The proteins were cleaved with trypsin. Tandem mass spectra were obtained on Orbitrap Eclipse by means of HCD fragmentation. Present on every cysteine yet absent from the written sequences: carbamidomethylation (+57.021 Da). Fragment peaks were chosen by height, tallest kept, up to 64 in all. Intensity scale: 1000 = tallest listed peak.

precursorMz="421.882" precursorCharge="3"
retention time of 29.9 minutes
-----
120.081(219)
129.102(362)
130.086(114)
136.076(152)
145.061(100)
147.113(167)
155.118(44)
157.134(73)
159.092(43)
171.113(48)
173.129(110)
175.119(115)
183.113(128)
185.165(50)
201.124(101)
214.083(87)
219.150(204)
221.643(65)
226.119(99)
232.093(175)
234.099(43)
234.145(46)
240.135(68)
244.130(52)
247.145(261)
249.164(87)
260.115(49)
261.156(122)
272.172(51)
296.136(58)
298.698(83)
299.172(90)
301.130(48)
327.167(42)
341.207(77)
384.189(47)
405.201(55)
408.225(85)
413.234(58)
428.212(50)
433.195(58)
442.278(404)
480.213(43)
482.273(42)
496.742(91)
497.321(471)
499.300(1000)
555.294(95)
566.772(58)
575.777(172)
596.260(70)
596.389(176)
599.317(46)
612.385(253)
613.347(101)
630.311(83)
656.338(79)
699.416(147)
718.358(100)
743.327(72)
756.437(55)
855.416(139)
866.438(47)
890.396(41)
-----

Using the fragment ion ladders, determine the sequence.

Precursor m/z = 421.882, charge = 3+, neutral mass = 1262.624 Da.

Start at 19.018 (water plus a proton) and follow the y series from the C-terminus:
y1 147.113: +128.095 = K
y2 261.156: +114.043 = N
y3 408.225: +147.069 = F
y4 555.294: +147.069 = F
y5 718.358: +163.064 = Y
y6 855.416: +137.058 = H
Step from the final y ion to the whole peptide (MH+): 408.22 = a gap of unknown composition

That gives [408.22]HYFFNK; these steps do not settle the rest.

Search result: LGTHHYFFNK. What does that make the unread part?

The gap of 408.22 is LGTH, calculated 408.212.
The whole peptide comes to 1262.620 Da, against 1262.624 measured.

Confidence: very high, 99%
Fragment ions:
F immonium: 120.081
y(1)-H2O: 129.102
y(1)-NH3: 130.086
Y immonium: 136.076
y(1): 147.113
b(2): 171.113
y(2)-NH3: 244.130
y(2): 261.156
internal GTH: 296.136
y(9)^3+: 384.189
y(3): 408.225
y(6)^2+: 428.212
internal GTHH: 433.195
y(7)^2+: 496.742
y(4): 555.294
y(9)-H2O^2+: 566.772
y(9)^2+: 575.777
y(5): 718.358
y(6): 855.416
Another precursor seems to contribute: SGSLGPGLR (2+, m/z 422.24): b(2) 145.061, y(1) 175.119, b(3) 232.093, y(4) 442.278, y(5) 499.300, y(6) 612.385, y(7) 699.416, y(8) 756.437